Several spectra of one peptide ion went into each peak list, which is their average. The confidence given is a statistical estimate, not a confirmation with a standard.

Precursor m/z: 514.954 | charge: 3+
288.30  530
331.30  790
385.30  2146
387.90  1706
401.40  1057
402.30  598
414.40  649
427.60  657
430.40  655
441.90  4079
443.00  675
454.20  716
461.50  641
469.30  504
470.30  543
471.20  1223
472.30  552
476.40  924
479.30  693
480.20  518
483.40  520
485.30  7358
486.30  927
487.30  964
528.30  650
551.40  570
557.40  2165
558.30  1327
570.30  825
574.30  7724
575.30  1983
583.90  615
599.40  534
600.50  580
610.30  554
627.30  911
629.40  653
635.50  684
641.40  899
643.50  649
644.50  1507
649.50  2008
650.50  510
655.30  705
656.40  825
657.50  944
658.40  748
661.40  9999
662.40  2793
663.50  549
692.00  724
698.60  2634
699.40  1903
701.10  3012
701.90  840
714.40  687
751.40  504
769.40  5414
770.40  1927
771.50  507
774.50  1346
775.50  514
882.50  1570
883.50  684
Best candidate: AAIDAGAAGAISGSAIVK
Est. probability: 0.99
Competing matches: none
Chemical formula: C66H115N19O23; Monoisotopic mass: 1541.8413 Da; Backbone bonds with an ion: 10 of 17; Order not fixed by the main ion series: D4-A5, G6-A7, G9-A10, G13-S14, A15-I16, V17-K18
Peak annotations:
288.30  530 [unknown]
331.30  790 [unknown]
385.30  2146 [b10^2]
387.90  1706 [y8^2]
401.40  1057 [unknown]
402.30  598 [unknown]
414.40  649 [unknown]
427.60  657 [unknown]
430.40  655 [y4]
441.90  4079 [b11^2]
443.00  675 [unknown]
454.20  716 [unknown]
461.50  641 [unknown]
469.30  504 [unknown]
470.30  543 [unknown]
471.20  1223 [unknown]
472.30  552 [unknown]
476.40  924 [b12-H2O^2]
479.30  693 [unknown]
480.20  518 [unknown]
483.40  520 [unknown]
485.30  7358 [b12^2]
486.30  927 [unknown]
487.30  964 [y11^2]
528.30  650 [unknown]
551.40  570 [y13^2]
557.40  2165 [b14^2 or y6-NH3]
558.30  1327 [unknown]
570.30  825 [b7]
574.30  7724 [y6]
575.30  1983 [y6 M+1]
583.90  615 [unknown]
599.40  534 [unknown]
600.50  580 [unknown]
610.30  554 [unknown]
627.30  911 [unknown]
629.40  653 [unknown]
635.50  684 [unknown]
641.40  899 [b8]
643.50  649 [unknown]
644.50  1507 [y15^2]
649.50  2008 [b16^2]
650.50  510 [unknown]
655.30  705 [unknown]
656.40  825 [unknown]
657.50  944 [unknown]
658.40  748 [unknown]
661.40  9999 [y7]
662.40  2793 [y7 M+1]
663.50  549 [unknown]
692.00  724 [unknown]
698.60  2634 [unknown]
699.40  1903 [unknown]
701.10  3012 [y16^2]
701.90  840 [unknown]
714.40  687 [unknown]
751.40  504 [b10-H2O]
769.40  5414 [b10]
770.40  1927 [b10 M+1]
771.50  507 [unknown]
774.50  1346 [y8]
775.50  514 [y8 M+1]
882.50  1570 [b11]
883.50  684 [b11 M+1]

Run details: Taxonomy: Escherichia coli. Which fragmentation method? CID. Fragment m/z values are accurate only to about 0.5.